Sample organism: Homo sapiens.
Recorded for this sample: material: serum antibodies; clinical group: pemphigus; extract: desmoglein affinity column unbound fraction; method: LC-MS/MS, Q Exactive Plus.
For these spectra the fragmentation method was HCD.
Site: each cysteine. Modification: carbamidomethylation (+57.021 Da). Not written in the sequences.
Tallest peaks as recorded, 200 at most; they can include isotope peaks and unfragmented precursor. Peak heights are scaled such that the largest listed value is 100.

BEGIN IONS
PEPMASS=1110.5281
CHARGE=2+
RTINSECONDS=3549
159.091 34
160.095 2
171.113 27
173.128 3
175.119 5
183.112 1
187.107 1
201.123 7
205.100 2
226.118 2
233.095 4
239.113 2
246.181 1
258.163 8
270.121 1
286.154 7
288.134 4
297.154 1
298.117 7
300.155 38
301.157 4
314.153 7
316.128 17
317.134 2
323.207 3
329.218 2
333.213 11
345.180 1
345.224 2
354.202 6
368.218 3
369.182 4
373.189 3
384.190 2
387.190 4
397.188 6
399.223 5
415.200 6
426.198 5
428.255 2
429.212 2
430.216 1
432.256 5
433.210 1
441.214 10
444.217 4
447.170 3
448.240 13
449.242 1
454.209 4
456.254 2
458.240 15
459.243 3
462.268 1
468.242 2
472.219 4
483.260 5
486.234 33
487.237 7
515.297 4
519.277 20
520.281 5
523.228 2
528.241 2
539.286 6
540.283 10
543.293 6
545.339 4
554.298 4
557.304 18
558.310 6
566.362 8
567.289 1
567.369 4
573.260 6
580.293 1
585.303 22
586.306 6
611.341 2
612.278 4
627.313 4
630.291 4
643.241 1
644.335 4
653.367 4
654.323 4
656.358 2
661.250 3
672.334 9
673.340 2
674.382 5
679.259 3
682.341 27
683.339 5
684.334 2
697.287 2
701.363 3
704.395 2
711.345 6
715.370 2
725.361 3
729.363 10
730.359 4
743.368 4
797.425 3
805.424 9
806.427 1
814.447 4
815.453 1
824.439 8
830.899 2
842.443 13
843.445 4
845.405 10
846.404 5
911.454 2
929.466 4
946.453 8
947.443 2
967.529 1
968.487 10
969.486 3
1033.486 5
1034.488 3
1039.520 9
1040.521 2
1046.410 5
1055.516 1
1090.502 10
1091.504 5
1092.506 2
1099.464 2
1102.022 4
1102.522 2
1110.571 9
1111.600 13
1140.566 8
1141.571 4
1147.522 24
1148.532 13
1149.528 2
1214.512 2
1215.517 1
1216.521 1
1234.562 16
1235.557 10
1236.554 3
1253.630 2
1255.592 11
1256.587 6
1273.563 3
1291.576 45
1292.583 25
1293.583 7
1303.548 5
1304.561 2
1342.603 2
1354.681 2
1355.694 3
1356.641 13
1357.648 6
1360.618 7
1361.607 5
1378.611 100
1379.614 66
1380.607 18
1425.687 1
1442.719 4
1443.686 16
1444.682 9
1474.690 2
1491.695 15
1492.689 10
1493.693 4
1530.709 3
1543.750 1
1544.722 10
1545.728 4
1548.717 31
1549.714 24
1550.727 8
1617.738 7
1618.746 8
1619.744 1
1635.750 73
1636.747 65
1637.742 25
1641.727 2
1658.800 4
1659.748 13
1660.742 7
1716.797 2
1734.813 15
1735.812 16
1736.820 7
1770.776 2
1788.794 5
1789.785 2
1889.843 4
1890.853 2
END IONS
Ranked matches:
  [Carbamyl]-LEWVSAISGSGGSTYYADSVK (99%)
Chemical formula: C98H146N24O35
Monoisotopic mass: 2219.0382 Da
Precursor mass error: +1.5 ppm
Backbone bonds with an ion: 15 of 20
Protein: Immunoglobulin heavy variable 3-23 (IGHV3-23, P01764)
Location: 64-84
Order taken from the database: L1-W3, V4-A6, V20-K21
Annotated peaks:
159.091  immonium W
160.095  immonium W M+1
246.181  y2
333.213  y3
345.180  int. ISGS
373.189  int. WVS
397.188  int. EWV-H2O
415.200  int. EWV
448.240  y4
449.242  y4 M+1
454.209  b3-H2O
472.219  b3
519.277  y5
520.281  y5 M+1
682.341  y6
683.339  y6 M+1
701.363  a6
711.345  b6-H2O
729.363  b6
814.447  a7
815.453  a7 M+1
824.439  b7-H2O
842.443  b7
843.445  b7 M+1
845.405  y7
846.404  y7 M+1
911.454  b8-H2O
929.466  b8
946.453  y8
968.487  b9-H2O
969.486  b9-H2O M+1
1033.486  y9
1034.488  y9 M+1
1055.516  b10-H2O
1090.502  y10
1091.504  y10 M+1
1092.506  y10 M+2
1102.022  precursor-NH3++
1102.522  precursor-NH3++ M+1
1147.522  y11
1148.532  y11 M+1
1149.528  y11 M+2
1234.562  y12
1235.557  y12 M+1
1236.554  y12 M+2
1273.563  y13-H2O
1291.576  y13
1292.583  y13 M+1
1293.583  y13 M+2
1360.618  y14-H2O
1378.611  y14
1379.614  y14 M+1
1380.607  y14 M+2
1491.695  y15
1492.689  y15 M+1
1493.693  y15 M+2
1544.722  y16-H2O
1545.728  y16-H2O M+1